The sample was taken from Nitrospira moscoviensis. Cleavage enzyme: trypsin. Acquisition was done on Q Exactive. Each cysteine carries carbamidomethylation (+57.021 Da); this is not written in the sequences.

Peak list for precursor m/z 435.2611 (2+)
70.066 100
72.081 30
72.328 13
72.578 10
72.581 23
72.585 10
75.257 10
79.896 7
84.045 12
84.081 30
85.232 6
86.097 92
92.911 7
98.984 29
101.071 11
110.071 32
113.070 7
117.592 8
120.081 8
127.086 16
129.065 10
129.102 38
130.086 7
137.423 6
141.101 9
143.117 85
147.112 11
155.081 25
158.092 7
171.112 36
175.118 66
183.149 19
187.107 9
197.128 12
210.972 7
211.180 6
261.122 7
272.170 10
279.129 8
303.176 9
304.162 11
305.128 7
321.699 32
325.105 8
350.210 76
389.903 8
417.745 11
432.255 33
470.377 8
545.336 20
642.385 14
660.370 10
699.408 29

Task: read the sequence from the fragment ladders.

The neutral mass calculated from the precursor m/z 435.2611 and charge 2+ is 868.508 Da.

From the C-terminus, the y series, with water plus one proton (19.018) as its origin:
y1 175.118: +156.100 = R
y2 304.162: +129.044 = E
y3 432.255: +128.093 = K
y4 545.336: +113.081 = L/I
y5 642.385: +97.049 = P
y6 699.408: +57.023 = G
Delta (MH+ - last y): 170.11 = a gap that fits A + V, or G + L/I (order open)

Combined: <170.11>GPLKER. These steps give only the mass of each gap. L is written for L/I.

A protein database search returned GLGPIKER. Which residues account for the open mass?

170.11 = GL (calculated 170.106)
Peptide mass: 868.513 Da (calculated).

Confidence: high
Peak labels:
m/z 70.066: imm P
m/z 84.045: imm E-H2O
m/z 84.081: imm K-NH3
m/z 86.097: imm L/I
m/z 127.086: int GP-CO
m/z 143.117: a2
m/z 155.081: int GP
m/z 158.092: y1-NH3
m/z 171.112: b2
m/z 175.118: y1
m/z 304.162: y2
m/z 321.699: y5++
m/z 350.210: y6++
m/z 432.255: y3
m/z 545.336: y4
m/z 642.385: y5
m/z 699.408: y6